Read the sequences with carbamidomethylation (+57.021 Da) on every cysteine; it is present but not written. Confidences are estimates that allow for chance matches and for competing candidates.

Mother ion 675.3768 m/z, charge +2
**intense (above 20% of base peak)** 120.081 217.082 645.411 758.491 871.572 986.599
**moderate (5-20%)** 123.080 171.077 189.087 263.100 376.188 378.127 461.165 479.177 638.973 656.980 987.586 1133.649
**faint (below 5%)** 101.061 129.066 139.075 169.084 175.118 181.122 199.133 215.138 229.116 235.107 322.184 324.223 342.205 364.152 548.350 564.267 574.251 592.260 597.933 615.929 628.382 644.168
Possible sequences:
* TDFDLLPLIFR	99%
Modified residues: none | Chemical formula: C65H100N14O17 | Calculated mass: 1348.7391 Da | Precursor error: -0.0 ppm | Protein: Nitric oxide synthase oxygenase (nos, O34453) | Residues: 165-175 | Organism: Bacillus subtilis | Observed mass: 1348.739 Da | Residues the ladder does not order: T1-D2
Interpreted peaks: y1 = 175.118 | y2 = 322.184 | y4 = 548.350 | y5 = 645.411 | y6 = 758.491 | y7 = 871.572 | y8 = 986.599 | b2 = 217.082 | b3 = 364.152 | b4 = 479.177 | b5 = 592.260 | y5-NH3 = 628.382 | b4-H2O = 461.165 | b5-H2O = 574.251 | a2 = 189.087 | a5 = 564.267 | DL internal = 229.116 | DF-CO internal = 235.107 | DF internal = 263.100 | FDL internal = 376.188 | DFD internal = 378.127 | imm. F = 120.081

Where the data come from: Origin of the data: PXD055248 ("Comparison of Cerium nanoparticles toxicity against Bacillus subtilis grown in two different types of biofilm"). Taxon: Bacillus subtilis. Cell pellets lysed in urea/CTAB buffer, proteins embedded in photopolymerised polyacrylamide plugs, reduced, alkylated, in-gel trypsin digestion; nanoLC C18 (nanoACQUITY) coupled to Q Exactive Plus, positive mode, top-10 data-dependent HCD. Experimental condition: strain: NCIB3610. Digestion protease: trypsin.